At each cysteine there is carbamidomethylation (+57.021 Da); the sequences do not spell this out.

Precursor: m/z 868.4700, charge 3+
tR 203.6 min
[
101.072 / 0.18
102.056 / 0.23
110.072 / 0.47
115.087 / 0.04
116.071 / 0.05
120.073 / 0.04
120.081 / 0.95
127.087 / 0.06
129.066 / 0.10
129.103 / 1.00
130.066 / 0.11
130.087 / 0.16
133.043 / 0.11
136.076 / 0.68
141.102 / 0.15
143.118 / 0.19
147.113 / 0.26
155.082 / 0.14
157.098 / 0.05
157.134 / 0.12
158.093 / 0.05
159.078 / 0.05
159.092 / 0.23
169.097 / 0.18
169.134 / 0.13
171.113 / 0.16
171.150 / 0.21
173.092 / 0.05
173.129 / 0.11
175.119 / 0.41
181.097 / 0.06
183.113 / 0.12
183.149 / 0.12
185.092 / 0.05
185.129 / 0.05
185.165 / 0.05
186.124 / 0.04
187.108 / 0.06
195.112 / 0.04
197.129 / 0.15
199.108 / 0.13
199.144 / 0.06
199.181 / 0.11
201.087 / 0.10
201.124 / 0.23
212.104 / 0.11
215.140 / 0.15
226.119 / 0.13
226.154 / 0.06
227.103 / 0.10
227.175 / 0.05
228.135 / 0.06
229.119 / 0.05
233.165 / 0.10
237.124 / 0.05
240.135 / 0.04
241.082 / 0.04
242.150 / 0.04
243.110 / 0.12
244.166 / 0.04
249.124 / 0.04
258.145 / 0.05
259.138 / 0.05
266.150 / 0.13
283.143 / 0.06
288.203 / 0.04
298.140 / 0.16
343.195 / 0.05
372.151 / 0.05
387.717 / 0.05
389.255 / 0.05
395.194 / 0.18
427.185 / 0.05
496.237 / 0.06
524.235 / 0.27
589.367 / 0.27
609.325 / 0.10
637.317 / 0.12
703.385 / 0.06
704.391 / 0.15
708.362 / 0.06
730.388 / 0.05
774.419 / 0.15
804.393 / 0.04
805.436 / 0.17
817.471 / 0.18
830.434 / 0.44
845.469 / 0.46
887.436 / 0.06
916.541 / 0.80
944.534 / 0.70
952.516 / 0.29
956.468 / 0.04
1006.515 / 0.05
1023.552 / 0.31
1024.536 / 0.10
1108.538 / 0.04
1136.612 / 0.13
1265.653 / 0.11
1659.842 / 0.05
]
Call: RFVATQAAVPPAEELAFTDSLITR (99%)
Molecular formula: C117H187N31O36; Backbone bonds with an ion: 13 of 23; Protein match: Geranylgeranyl transferase type-2 subunit alpha (RABGGTA, Q92696); Location: 150-173; Taxon: Homo sapiens; Precursor neutral mass: 2602.388 Da; Order taken from the database: R1-Q6, P10-E13, S20-L21, I22-T23
Fragment annotation: 175.119 = y1, 389.255 = y3, 589.367 = y5, 704.391 = y6, 805.436 = y7, 952.516 = y8, 1023.552 = y9, 1136.612 = y10, 1265.653 = y11, 1659.842 = y15, 830.434 = y15++, 703.385 = b6, 774.419 = b7, 387.717 = b7++, 845.469 = b8, 944.534 = b9, 158.093 = y1-NH3, 259.138 = y2-NH3, 186.124 = y3-H2O++, 1006.515 = y9-NH3, 343.195 = b6-H2O++, 817.471 = a8, 916.541 = a9, 242.150 = internal-AAV, 266.150 = internal-PPA, 298.140 = internal-PAE, 395.194 = internal-PPAE, 427.185 = internal-PAEE, 524.235 = internal-PPAEE, 637.317 = internal-PPAEEL, 101.072 = Q immonium, 102.056 = E immonium, 120.081 = F immonium

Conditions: The sample was sourced from Homo sapiens. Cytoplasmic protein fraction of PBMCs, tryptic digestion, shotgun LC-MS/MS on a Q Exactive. Recorded for this sample: material: peripheral blood mononuclear cells; treatment: inflammatory stimulation; extract: cytoplasmic protein fraction; method: Q Exactive, shotgun LC-MS/MS. Protease for the digest: trypsin. The fragmentation method was HCD.